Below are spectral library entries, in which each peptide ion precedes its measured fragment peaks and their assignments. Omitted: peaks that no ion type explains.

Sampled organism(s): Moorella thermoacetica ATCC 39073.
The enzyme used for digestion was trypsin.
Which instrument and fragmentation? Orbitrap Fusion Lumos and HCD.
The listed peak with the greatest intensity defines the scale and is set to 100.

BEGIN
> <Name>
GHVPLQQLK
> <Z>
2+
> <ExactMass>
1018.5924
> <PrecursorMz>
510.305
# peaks
110.072(10) immonium H
129.103(15) y1-H2O
130.087(6) y1-NH3
147.113(8) y1
167.093(11) a2
195.088(100) b2
242.149(3) int(LQ)
257.126(3) int(QQ)
260.197(8) y2
266.161(3) a3
276.144(6) b3-H2O
294.156(33) b3
339.203(9) int(PLQ)
371.230(6) y3-NH3
388.254(4) y3
467.262(13) int(PLQQ)
498.307(3) y4-H2O
499.289(4) y4-NH3
516.315(5) y4
580.346(9) int(PLQQL)
726.452(75) y6
825.521(16) y7
END
Est. probability: 99%

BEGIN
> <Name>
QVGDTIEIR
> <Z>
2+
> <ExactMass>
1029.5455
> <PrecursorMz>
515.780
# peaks
175.119(53) y1
200.140(38) a2
210.124(13) b2-H2O
211.108(15) b2-NH3
288.203(45) y2
417.247(40) y3
484.202(11) b5-NH3
506.778(49) parent-H2O(2+)
530.331(23) y4
631.378(49) y5
725.344(11) b7-H2O
746.407(13) y6
803.427(100) y7
END
Est. probability: 99%

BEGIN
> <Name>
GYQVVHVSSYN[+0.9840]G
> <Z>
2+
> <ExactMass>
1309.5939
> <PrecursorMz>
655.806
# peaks
110.071(12) immonium H
136.076(88) immonium Y
173.055(6) y2-H2O
191.066(100) y2
193.097(90) a2
209.140(7) int(VH-CO)
221.092(19) b2
223.108(13) int(SY-CO)
237.135(21) int(VH)
251.102(6) int(SY)
279.098(8) int(YN[+0.9840])
324.168(6) int(HVS)
336.204(34) int(VVH)
349.151(34) b3
354.130(14) y3
435.271(11) int(VVHV)
448.217(18) b4
464.262(8) int(QVVH)
547.291(12) b5
684.347(25) b6
755.419(8) a7
764.322(14) y7
783.417(32) b7
852.443(8) b8-H2O
863.389(11) y8
870.444(16) b8
939.472(13) b9-H2O
957.479(12) b9
962.466(14) y9
1073.485(9) y10-NH3
1102.532(11) b10-H2O
END
Est. probability: 98%

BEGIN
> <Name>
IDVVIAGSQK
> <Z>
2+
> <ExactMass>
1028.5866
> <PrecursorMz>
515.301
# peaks
129.103(39) y1-H2O
130.087(11) y1-NH3
147.113(24) y1
201.124(26) a2
229.118(65) b2
242.151(11) int(IAG)
258.145(14) y2-NH3
314.171(15) int(DVV)
328.188(50) b3
341.220(17) int(VIAG)
419.227(32) y4
427.256(12) b4
490.263(66) y5
603.347(100) y6
702.415(71) y7
801.484(49) y8
916.510(47) y9
END
Est. probability: 99%

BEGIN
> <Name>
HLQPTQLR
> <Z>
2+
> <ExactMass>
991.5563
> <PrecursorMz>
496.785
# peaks
110.072(87) immonium H
158.093(11) y1-NH3
171.113(5) int(PT-CO)
175.119(47) y1
199.108(5) int(PT)
223.155(86) a2
251.150(78) b2
271.177(5) y2-NH3
288.203(64) y2
327.169(6) int(QPT)
361.199(48) b3-H2O
379.209(9) b3
517.312(5) y4
597.338(9) y5-NH3
614.363(99) y5
724.415(19) y6-H2O
725.395(32) y6-NH3
742.422(100) y6
855.505(71) y7
END
Est. probability: 99%